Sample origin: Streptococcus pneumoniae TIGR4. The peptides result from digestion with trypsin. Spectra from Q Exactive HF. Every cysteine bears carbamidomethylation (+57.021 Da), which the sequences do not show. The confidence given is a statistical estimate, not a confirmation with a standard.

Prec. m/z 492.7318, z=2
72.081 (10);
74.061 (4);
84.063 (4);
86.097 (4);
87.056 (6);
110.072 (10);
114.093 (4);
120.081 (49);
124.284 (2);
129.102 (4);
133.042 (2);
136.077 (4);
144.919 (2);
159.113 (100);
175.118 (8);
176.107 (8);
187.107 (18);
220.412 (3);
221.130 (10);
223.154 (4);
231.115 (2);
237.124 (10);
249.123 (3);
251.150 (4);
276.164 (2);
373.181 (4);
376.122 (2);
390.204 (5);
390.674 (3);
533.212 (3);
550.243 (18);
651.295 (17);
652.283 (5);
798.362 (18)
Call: SVFTCNTR (confidence 0.99)
Mods: only the fixed ones
Theoretical neutral mass: 983.4495 Da
Matched intensity: 80%
Cleavages seen: 6 of 7
Neutral mass: 983.449 Da
Assigned peaks:
mz,ion
175.12,y1 +R
276.16,y2 +T
390.20,y3 +N
550.24,y4 +C
651.30,y5 +T
798.36,y6 +F
187.11,b2 +SV
373.18,y3-17
533.21,y4-17
390.67,y6-18(2+)
159.11,a2
221.13,FT-28 internal
231.12,FT-18 internal
249.12,FT internal
72.08,imm V
74.06,imm T
87.06,imm N
120.08,imm F
133.04,imm C(cam)